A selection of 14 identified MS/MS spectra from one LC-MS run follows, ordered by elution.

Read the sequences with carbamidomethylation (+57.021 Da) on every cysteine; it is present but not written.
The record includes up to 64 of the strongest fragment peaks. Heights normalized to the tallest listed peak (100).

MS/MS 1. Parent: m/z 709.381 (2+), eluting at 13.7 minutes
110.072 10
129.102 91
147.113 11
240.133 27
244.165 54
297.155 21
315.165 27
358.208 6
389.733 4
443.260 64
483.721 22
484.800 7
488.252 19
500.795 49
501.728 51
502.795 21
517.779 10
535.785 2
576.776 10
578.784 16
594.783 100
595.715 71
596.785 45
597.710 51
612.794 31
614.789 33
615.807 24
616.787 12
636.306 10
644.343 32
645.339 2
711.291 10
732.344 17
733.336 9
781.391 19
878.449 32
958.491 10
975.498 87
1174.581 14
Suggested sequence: KGEKPPHGTQNPK (0.99)
PTMs: none
Peak labels: 110.07 is immonium H; 129.10 is y1-H2O; 147.11 is y1; 244.17 is y2; 297.16 is b3-H2O; 315.17 is b3; 358.21 is y3; 443.26 is b4; 488.25 is y9(2+); 644.34 is y6; 645.34 is y12(2+); 781.39 is y7; 878.45 is y8; 975.50 is y9; 1174.58 is b11

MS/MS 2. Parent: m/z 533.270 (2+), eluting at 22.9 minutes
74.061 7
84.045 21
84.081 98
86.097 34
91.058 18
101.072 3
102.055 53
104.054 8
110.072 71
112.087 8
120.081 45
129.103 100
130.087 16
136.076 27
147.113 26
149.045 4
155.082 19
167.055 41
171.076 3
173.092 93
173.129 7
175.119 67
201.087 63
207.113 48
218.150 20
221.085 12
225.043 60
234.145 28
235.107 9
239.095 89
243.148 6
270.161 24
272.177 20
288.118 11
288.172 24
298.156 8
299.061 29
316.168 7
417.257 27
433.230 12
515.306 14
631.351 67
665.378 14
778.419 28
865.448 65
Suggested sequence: AESFVDNKR (0.99)
PTMs: none
Peak labels: 84.05 is immonium E-H2O; 84.08 is immonium K-NH3; 102.06 is immonium E; 112.09 is immonium R-NH3; 120.08 is immonium F; 173.09 is a2; 175.12 is y1; 201.09 is b2; 288.12 is b3; 417.26 is y3; 433.23 is y7(2+); 631.35 is y5; 778.42 is y6; 865.45 is y7

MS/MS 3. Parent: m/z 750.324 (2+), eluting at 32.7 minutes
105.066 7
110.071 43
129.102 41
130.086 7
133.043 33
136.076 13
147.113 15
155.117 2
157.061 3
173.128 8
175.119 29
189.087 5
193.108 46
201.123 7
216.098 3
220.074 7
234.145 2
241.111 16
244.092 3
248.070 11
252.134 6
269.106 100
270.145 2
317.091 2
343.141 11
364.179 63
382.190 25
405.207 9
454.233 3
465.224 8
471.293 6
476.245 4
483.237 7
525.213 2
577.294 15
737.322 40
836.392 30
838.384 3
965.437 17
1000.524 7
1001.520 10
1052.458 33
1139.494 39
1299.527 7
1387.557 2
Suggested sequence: LSCSSEVCTATER (0.99)
PTMs: only the fixed ones
Peak labels: 133.04 is immonium C(cam); 173.13 is a2; 175.12 is y1; 201.12 is b2; 343.14 is b3-H2O; 405.21 is y3; 476.25 is y4; 577.29 is y5; 737.32 is y6; 836.39 is y7; 965.44 is y8; 1052.46 is y9; 1139.49 is y10; 1299.53 is y11

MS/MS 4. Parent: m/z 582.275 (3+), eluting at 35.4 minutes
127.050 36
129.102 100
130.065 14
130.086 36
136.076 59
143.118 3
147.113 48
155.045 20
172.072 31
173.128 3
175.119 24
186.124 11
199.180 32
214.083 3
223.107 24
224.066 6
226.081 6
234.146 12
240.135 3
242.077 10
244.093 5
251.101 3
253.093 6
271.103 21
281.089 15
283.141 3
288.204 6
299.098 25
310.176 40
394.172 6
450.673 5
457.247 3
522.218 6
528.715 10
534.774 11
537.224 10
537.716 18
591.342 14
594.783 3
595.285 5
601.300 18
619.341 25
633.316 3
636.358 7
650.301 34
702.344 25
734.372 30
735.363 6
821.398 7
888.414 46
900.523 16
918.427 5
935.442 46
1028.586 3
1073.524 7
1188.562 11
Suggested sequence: GNSGLQDGKGETGSFYK (0.99)
PTMs: none
Peak labels: 129.10 is y1-H2O; 130.09 is y1-NH3; 136.08 is immonium Y; 147.11 is y1; 155.05 is b2-NH3; 172.07 is b2; 186.12 is internal GK; 242.08 is b3-NH3; 244.09 is internal QD; 299.10 is b4-NH3; 310.18 is y2; 457.25 is y3; 594.78 is y11(2+); 601.30 is y5; 650.30 is y12-NH3(2+); 702.34 is y6; 888.41 is y8; 1073.52 is y10; 1188.56 is y11

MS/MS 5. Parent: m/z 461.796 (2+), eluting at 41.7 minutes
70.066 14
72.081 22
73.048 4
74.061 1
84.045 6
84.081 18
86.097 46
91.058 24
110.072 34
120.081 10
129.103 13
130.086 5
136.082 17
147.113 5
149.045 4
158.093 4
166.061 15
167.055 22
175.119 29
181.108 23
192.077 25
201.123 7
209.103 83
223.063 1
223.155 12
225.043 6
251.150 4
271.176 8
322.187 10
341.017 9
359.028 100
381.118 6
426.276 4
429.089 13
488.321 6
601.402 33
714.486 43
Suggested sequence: AHILTVLR (0.99)
PTMs: none
Peak labels: 72.08 is immonium V; 74.06 is immonium T; 86.10 is immonium L/I; 110.07 is immonium H; 158.09 is y1-NH3; 175.12 is y1; 181.11 is a2; 201.12 is internal TV; 209.10 is b2; 223.16 is internal HI-CO; 251.15 is internal HI; 271.18 is y2-NH3; 322.19 is b3; 426.28 is y7(2+); 488.32 is y4; 601.40 is y5; 714.49 is y6

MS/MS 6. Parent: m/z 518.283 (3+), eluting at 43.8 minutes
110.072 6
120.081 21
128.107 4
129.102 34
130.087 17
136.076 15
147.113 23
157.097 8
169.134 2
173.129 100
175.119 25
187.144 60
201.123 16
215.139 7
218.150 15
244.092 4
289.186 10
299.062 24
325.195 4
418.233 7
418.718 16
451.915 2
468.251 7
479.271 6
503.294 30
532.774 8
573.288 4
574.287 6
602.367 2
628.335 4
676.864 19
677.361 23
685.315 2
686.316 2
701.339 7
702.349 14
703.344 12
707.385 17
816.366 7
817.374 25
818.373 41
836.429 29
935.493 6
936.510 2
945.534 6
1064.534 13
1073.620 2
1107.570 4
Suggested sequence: SLPARPGIDEVEAAK (0.90)
PTMs: none
Peak labels: 129.10 is y1-H2O; 130.09 is y1-NH3; 147.11 is y1; 173.13 is a2; 201.12 is b2; 218.15 is y2; 289.19 is y3; 418.23 is y4; 479.27 is internal PARPG; 628.34 is y12(2+); 676.86 is y13(2+); 677.36 is y13(2+) iso1

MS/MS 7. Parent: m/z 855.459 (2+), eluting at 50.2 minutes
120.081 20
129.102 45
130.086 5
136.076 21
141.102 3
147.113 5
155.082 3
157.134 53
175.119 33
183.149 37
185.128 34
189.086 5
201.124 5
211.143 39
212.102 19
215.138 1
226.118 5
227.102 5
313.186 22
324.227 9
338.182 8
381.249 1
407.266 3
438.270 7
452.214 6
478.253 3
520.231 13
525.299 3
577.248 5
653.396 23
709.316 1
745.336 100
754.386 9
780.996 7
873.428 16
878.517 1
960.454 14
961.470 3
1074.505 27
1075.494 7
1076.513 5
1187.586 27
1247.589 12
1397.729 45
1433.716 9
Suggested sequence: ALQPLLNSKPAGPESTS (0.99)
PTMs: none
Peak labels: 155.08 is internal GP; 157.13 is a2; 183.15 is internal PL-CO; 185.13 is b2; 189.09 is y2-H2O; 211.14 is internal PL; 226.12 is internal QP; 227.10 is internal PE; 313.19 is b3; 324.23 is internal PLL; 438.27 is internal PLLN; 452.21 is internal PAGPE; 525.30 is internal PLLNS; 577.25 is y6; 653.40 is internal PLLNSK; 745.34 is y8; 754.39 is y15-H2O(2+); 873.43 is y9; 960.45 is y10; 1074.51 is y11; 1187.59 is y12; 1397.73 is y14

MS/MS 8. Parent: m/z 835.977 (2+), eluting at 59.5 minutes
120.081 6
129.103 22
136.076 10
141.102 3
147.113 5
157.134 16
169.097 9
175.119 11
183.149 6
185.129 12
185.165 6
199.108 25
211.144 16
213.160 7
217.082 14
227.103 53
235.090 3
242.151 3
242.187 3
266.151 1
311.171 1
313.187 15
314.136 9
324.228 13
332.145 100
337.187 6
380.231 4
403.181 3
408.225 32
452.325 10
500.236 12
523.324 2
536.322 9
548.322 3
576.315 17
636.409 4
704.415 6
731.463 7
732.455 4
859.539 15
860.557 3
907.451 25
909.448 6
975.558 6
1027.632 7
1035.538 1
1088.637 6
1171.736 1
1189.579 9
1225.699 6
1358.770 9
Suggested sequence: ALQPLLKPPAAAPAPES (0.99)
PTMs: none
Peak labels: 157.13 is a2; 185.13 is b2; 217.08 is y2-H2O; 235.09 is y2; 266.15 is internal PPA; 311.17 is internal PAAA; 313.19 is b3; 314.14 is y3-H2O; 324.23 is internal PLL; 332.15 is y3; 337.19 is internal PPAA; 403.18 is y4; 408.23 is internal PPAAA; 452.33 is internal PLLK; 500.24 is y5; 523.32 is b5; 636.41 is b6; 907.45 is y10; 1035.54 is y11; 1358.77 is y14

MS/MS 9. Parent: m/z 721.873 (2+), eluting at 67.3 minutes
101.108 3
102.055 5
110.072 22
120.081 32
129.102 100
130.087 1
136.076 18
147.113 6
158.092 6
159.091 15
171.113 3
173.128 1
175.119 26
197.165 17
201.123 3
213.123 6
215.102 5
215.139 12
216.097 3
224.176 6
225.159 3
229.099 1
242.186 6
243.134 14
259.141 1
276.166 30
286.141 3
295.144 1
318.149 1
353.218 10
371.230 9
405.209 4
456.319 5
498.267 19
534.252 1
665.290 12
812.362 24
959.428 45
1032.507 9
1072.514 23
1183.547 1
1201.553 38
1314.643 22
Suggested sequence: KLEIFFMEETR (0.99)
PTMs: none
Peak labels: 101.11 is a1; 102.06 is immonium E; 120.08 is immonium F; 158.09 is y1-NH3; 175.12 is y1; 215.14 is internal LE-CO; 224.18 is b2-H2O; 225.16 is b2-NH3; 242.19 is b2; 243.13 is internal LE; 259.14 is y2-NH3; 276.17 is y2; 295.14 is internal FF; 353.22 is b3-H2O; 371.23 is b3; 405.21 is y3; 534.25 is y4; 665.29 is y5; 812.36 is y6; 959.43 is y7; 1072.51 is y8; 1183.55 is y9-H2O; 1201.55 is y9; 1314.64 is y10

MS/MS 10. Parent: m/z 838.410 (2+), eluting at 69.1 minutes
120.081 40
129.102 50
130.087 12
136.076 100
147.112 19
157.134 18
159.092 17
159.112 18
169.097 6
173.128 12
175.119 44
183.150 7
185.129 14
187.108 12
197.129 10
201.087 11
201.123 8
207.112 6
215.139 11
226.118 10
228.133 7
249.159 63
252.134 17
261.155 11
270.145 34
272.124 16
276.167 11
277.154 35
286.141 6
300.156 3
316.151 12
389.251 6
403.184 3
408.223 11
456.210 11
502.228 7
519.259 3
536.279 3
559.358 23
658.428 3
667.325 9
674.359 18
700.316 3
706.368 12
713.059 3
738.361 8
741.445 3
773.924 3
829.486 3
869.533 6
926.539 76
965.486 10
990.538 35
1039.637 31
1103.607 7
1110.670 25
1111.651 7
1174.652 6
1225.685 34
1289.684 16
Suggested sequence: YLAEAYVQAMQFNK (0.99)
PTMs: none
Protein match: Protein KINESIN LIGHT CHAIN-RELATED 1 (KLCR1, O81629)
Taxon: Arabidopsis thaliana
Peak labels: 120.08 is immonium F; 129.10 is y1-H2O; 130.09 is y1-NH3; 136.08 is immonium Y; 147.11 is y1; 249.16 is a2; 261.16 is y2; 272.12 is internal AEA; 277.15 is b2; 408.22 is y3; 519.26 is y4-NH3; 536.28 is y4; 667.33 is y5; 738.36 is y6; 965.49 is y8
Looks chimeric with: VSTVDALGQM[Oxidation]VGLITR, 2+, precursor 838.45. Ions: 175.12 is y1; 187.11 is b2; 276.17 is y2; 389.25 is y3; 559.36 is y5; 658.43 is y6; 990.54 is y9; 1289.68 is y12

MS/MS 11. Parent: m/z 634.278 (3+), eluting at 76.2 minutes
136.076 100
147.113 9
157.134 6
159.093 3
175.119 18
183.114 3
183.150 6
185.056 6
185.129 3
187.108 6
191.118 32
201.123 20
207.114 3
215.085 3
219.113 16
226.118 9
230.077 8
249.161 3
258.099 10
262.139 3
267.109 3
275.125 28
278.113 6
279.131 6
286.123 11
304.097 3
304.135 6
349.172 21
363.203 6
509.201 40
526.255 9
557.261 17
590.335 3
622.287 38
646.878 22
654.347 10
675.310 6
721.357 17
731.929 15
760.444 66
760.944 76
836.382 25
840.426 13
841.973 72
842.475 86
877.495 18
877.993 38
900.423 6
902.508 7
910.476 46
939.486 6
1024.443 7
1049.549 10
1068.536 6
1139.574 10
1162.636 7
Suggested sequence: MTAIEEMAGMDVLCSDK (0.99)
PTMs: only the fixed ones
Peak labels: 147.11 is y1; 215.09 is b2-H2O; 262.14 is y2; 286.12 is b3-H2O; 304.14 is b3; 349.17 is y3; 509.20 is y4; 622.29 is y5; 675.31 is b6; 721.36 is y6; 836.38 is y7; 1024.44 is y9

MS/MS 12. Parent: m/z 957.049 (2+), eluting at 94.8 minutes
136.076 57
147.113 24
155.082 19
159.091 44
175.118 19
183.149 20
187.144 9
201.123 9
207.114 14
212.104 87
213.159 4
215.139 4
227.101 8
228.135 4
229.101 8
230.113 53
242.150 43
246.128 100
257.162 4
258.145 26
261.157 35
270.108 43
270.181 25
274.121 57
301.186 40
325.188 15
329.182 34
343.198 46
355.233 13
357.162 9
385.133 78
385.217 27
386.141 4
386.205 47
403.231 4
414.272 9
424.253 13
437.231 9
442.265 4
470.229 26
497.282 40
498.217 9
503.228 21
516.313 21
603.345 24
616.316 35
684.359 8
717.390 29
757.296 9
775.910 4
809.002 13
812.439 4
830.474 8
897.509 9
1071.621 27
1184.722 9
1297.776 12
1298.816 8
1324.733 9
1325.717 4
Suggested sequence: CITQLLLLGAINSIQQK (0.99)
PTMs: only the fixed ones
Peak labels: 147.11 is y1; 242.15 is internal LGA; 246.13 is a2; 257.16 is y2-H2O; 258.15 is y2-NH3; 274.12 is b2; 325.19 is internal ITQ-H2O; 329.18 is internal SIQ; 343.20 is internal ITQ; 355.23 is internal QLL; 357.16 is b3-H2O; 385.22 is y3-H2O; 386.21 is y3-NH3; 403.23 is y3; 503.23 is b4; 516.31 is y4; 603.35 is y5; 616.32 is b5; 717.39 is y6; 830.47 is y7; 1071.62 is y10; 1297.78 is y12

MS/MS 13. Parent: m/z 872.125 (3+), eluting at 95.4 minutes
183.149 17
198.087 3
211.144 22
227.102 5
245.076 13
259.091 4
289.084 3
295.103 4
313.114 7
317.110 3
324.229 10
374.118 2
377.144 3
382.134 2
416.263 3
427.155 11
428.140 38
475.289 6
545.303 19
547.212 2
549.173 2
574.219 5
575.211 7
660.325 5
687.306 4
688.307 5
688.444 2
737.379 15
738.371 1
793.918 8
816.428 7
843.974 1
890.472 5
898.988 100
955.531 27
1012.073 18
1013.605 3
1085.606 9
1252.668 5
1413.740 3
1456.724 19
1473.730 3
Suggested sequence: QSNDFLLPILPAFLNDRDEQLR (0.90)
PTMs: none
Peak labels: 183.15 is internal LP-CO; 198.09 is b2-H2O; 211.14 is internal LP; 245.08 is internal DE; 313.11 is b3-NH3; 317.11 is internal SND; 324.23 is internal LLP; 377.14 is internal NDF; 416.26 is y3; 427.16 is b4-H2O; 428.14 is b4-NH3; 545.30 is y4; 575.21 is b5-NH3; 660.33 is y5; 687.31 is b6-H2O; 737.38 is y12(2+); 793.92 is y13(2+); 816.43 is y6; 890.47 is y15-NH3(2+); 898.99 is y15(2+); 955.53 is y16(2+); 1012.07 is y17(2+); 1085.61 is y18(2+); 1456.72 is y12-NH3

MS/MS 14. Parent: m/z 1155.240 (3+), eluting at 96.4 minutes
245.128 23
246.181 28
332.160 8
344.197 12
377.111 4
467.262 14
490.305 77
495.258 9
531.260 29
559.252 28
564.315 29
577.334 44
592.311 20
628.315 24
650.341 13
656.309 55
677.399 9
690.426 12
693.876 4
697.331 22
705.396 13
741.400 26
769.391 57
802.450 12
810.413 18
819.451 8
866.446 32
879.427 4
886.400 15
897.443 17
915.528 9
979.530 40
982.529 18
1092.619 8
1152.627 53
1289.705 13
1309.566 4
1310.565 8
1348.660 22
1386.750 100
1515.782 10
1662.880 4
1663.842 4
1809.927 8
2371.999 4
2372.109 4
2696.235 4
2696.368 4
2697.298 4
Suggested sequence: LPPGSM[Oxidation]GLPIIGETCDFFEPHGLYEISPFVK (0.98)
PTMs: oxidation on M6
Peak labels: 245.13 is internal PF; 246.18 is y2; 332.16 is internal SPF; 344.20 is internal PFV; 377.11 is internal TCD; 490.31 is y4; 559.25 is internal PGSM[Oxidation]GL; 577.33 is y5; 592.31 is b7-CH4SO; 628.32 is a7; 656.31 is b7; 690.43 is y6; 693.88 is y12(2+); 697.33 is internal PHGLYE; 705.40 is b8-CH4SO; 741.40 is a8; 769.39 is b8; 802.45 is y7-NH3; 819.45 is y7; 866.45 is b9; 915.53 is b10-CH4SO; 979.53 is b10; 982.53 is y8; 1092.62 is b11; 1152.63 is y10; 1289.71 is y11; 1386.75 is y12; 1515.78 is y13; 1662.88 is y14; 1809.93 is y15; 2372.11 is y20

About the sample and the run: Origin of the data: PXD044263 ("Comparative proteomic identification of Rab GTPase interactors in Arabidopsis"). The sample derives from Arabidopsis thaliana. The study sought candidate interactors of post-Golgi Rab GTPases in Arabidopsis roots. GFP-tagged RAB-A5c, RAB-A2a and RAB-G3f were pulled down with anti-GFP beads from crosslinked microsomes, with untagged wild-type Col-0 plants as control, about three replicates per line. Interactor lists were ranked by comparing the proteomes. Digestion was done with trypsin. MS/MS acquired on Q Exactive.